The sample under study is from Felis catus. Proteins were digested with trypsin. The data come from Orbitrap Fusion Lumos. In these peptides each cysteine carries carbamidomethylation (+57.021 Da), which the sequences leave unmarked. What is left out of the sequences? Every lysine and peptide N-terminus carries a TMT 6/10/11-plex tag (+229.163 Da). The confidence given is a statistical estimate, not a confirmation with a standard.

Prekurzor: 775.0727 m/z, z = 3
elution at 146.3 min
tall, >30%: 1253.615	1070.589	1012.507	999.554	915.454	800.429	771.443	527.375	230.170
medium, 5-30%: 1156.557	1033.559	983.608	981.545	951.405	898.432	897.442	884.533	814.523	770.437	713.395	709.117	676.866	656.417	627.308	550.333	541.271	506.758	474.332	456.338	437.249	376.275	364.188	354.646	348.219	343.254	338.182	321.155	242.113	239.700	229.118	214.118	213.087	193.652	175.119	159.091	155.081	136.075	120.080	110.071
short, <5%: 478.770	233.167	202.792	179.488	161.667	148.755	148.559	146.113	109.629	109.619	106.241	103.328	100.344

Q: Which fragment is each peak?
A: 999.55: b7+ | 771.44: b5+ | 800.43: y6+ | 1012.51: y8+ | 915.45: y7+ | 1070.59: b8+ | 1253.62: y11+ | 230.17: tag ion | 527.38: b3+ | 1156.56: y10+ | 506.76: y8++ | 155.08: int PG | 456.34: b2+ | 656.42: b4+ | 242.11: int PGS | 343.25: b1+ | 229.12: int DL | 136.08: imm(Y) | 713.40: y5+ | 175.12: y1+ | 627.31: y11++ | 550.33: y4+ | 437.25: y3+ | 884.53: b6+ | 364.19: int SYI | 897.44: y7-H2O+ | 338.18: y2+ | 213.09: int PN(deam) | 321.16: y2-NH3+ | 541.27: y9-H2O++ | 898.43: y7-NH3+ | 981.55: b7-H2O+

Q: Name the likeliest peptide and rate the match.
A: LLAEDLDAPGSPN(deam)SYIVYR
Certainty: confident, 99%
Other possibilities: none close

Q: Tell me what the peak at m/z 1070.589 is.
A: The identity of the m/z 1070.589 peak is b8+: the first 8 residues (LLAEDLDA), charge 1+.